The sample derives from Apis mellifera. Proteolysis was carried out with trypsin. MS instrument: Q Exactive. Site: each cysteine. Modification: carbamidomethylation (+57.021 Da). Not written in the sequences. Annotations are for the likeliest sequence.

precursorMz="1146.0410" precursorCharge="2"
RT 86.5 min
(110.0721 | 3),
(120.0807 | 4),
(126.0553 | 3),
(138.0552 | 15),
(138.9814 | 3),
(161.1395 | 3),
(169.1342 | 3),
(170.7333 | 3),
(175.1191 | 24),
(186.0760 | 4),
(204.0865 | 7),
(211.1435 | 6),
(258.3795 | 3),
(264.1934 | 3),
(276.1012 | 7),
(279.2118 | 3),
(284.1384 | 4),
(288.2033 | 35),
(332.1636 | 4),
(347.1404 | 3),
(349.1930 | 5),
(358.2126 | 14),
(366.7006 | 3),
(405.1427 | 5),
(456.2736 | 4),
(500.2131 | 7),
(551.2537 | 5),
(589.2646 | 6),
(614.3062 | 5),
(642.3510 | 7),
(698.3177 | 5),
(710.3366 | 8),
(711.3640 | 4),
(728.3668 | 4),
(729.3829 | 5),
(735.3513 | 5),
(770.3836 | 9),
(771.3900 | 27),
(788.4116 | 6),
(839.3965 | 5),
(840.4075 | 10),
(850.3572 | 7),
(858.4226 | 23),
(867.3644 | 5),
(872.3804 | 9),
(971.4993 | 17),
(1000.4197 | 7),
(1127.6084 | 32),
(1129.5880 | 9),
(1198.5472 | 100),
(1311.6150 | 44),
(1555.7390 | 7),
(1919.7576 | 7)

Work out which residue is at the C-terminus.
Lysine, symbol K.

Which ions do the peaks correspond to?
349.1930,y3 +AMK
551.2537,y5 +SD
698.3177,y6 +F
872.3804,y8 +SS
1198.5472,y12
1311.6150,y13 +L
1555.7390,y15 +MI
332.1636,b3 +LAM[+15.9949]
589.2646,b5 +QE
867.3644,b7 +FM
850.3572,b7-NH3
347.1404,int(AM[+15.9949]Q)
358.2126,int(MIL)
405.1427,int(M[+15.9949]QE)
120.0807,imm F

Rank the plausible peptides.
  LAM[+15.9949]QEFMILPTGASSFSDAMK (0.99)